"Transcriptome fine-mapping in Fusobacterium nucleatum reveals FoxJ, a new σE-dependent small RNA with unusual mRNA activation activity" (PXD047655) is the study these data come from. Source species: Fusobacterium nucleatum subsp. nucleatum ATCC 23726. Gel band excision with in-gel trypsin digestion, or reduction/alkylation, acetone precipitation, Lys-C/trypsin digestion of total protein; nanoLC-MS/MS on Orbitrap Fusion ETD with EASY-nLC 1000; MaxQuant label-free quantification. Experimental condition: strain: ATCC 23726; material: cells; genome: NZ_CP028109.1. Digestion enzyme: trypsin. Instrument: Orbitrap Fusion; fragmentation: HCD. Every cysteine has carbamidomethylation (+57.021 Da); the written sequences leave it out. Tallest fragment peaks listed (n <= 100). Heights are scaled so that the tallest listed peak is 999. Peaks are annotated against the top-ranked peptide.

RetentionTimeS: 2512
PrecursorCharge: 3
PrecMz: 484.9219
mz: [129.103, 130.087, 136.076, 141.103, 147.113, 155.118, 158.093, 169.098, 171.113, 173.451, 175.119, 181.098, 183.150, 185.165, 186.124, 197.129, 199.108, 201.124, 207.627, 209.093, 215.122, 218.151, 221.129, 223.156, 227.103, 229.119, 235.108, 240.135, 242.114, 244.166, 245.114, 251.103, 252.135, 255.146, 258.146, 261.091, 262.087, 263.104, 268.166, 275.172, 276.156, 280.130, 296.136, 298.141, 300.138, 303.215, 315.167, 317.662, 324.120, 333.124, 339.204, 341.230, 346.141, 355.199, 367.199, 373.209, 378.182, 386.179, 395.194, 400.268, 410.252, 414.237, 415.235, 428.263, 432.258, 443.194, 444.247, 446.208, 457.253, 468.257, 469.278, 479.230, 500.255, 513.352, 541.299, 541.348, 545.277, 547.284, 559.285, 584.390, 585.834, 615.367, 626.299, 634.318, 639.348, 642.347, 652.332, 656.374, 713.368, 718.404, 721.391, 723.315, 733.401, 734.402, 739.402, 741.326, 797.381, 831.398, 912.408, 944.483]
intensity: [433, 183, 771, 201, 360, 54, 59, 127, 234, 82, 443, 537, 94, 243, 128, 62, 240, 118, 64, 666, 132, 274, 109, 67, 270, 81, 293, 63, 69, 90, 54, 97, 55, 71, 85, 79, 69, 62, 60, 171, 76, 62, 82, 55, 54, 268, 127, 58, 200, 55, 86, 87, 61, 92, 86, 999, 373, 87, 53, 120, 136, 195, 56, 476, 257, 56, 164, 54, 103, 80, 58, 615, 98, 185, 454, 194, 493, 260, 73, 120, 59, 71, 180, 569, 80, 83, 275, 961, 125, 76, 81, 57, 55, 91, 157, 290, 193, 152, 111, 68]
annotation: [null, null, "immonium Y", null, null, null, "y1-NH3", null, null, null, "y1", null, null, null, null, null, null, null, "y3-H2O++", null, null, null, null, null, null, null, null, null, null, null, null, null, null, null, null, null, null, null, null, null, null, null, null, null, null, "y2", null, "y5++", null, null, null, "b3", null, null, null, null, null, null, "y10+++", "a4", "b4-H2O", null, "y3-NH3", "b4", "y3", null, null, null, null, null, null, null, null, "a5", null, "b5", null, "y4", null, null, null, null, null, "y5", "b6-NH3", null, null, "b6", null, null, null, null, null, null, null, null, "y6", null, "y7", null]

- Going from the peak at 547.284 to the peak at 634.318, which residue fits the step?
  gap=87.034; residue=serine (S); residue mass=87.032

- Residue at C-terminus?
  R, arginine.

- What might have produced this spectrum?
  RLASLDYSDEKR - 0.99
Probably co-isolated: EPDFTCAK (2+, m/z 484.21): y1 (147.113); y2 (218.151); b2 (227.103); y3 (378.182); y4 (479.230); y5 (626.299); y6 (741.326)